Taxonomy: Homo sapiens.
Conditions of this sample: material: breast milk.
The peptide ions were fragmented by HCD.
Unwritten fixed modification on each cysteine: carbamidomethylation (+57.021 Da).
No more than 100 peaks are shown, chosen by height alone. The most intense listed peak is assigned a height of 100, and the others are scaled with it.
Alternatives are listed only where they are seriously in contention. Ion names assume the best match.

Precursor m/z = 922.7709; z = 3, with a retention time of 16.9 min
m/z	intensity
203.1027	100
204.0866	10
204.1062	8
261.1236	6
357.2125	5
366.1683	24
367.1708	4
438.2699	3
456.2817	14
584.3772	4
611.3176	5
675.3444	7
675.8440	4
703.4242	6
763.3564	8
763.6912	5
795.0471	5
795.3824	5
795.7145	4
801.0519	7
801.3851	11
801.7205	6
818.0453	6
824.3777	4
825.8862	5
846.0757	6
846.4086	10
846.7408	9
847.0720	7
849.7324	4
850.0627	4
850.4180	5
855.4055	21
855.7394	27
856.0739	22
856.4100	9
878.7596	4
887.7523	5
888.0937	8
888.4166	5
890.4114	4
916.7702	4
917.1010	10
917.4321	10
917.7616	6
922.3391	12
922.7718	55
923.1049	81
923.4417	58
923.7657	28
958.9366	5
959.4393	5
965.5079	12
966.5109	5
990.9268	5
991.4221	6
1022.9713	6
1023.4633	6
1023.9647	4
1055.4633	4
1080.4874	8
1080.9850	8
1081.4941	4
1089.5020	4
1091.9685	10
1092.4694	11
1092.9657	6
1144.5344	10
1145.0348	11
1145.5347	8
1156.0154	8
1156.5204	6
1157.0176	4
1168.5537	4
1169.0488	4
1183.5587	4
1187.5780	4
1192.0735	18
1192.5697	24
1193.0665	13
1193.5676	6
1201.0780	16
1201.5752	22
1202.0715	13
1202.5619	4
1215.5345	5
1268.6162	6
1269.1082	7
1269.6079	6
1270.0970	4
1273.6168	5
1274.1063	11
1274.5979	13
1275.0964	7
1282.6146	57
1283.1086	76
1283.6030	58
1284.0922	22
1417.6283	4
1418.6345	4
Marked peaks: 203.1027: y2 +PS, 366.1683: y3 +Y, 850.4180: y7, 1417.6283: y12, 1091.9685: y18^2+, 1156.0154: y19^2+ +K, 357.2125: b3 +VEK, 456.2817: b4 +V, 584.3772: b5 +K, 965.5079: b8 +HED, 611.3176: b10^2+ +QQ, 675.3444: b11^2+ +Q, 825.8862: b14^2+ +GED, 890.4114: b15^2+ +E, 958.9366: b16^2+ +H, 1022.9713: b17^2+ +Q, 1080.4874: b18^2+ +D, 1144.5344: b19^2+ +K, 1201.0780: b20^2+ +I, 1282.6146: b21^2+ +Y, 438.2699: b4-18, 703.4242: b6-18, 1192.0735: b20-18^2+, 1273.6168: b21-18^2+, 1274.1063: b21-17^2+, 916.7702: prec-18^3+, 917.1010: prec-17^3+, 922.7718: prec^3+, 261.1236: int YP, 204.1062: y2 13C, 367.1708: y3 13C, 675.8440: b11^2+ 13C, 917.4321: prec-17^3+ 13C, 917.7616: prec-17^3+ 13C2, 923.1049: prec^3+ 13C, 923.4417: prec^3+ 13C2, 959.4393: b16^2+ 13C, 966.5109: b8 13C, 1080.9850: b18^2+ 13C, 1081.4941: b18^2+ 13C2, 1092.4694: y18^2+ 13C, 1092.9657: y18^2+ 13C2, 1145.0348: b19^2+ 13C, 1145.5347: b19^2+ 13C2, 1156.5204: y19^2+ 13C, 1157.0176: y19^2+ 13C2, 1192.5697: b20-18^2+ 13C, 1193.0665: b20-18^2+ 13C2, 1193.5676: b20-18^2+ 13C3, 1201.5752: b20^2+ 13C, 1202.0715: b20^2+ 13C2, 1274.5979: b21-17^2+ 13C, 1275.0964: b21-17^2+ 13C2, 1283.1086: b21^2+ 13C, 1283.6030: b21^2+ 13C2, 1418.6345: y12 13C
Best candidate: VEKVKHEDQQQGEDEHQDKIYPS 99%
PTMs: none
Elemental formula: C117H180N34O44
Monoisotopic mass: 2765.2893 Da
Explained intensity: 72%
Bonds covered: 14 of 22
From protein: Beta-casein (CSN2, P05814)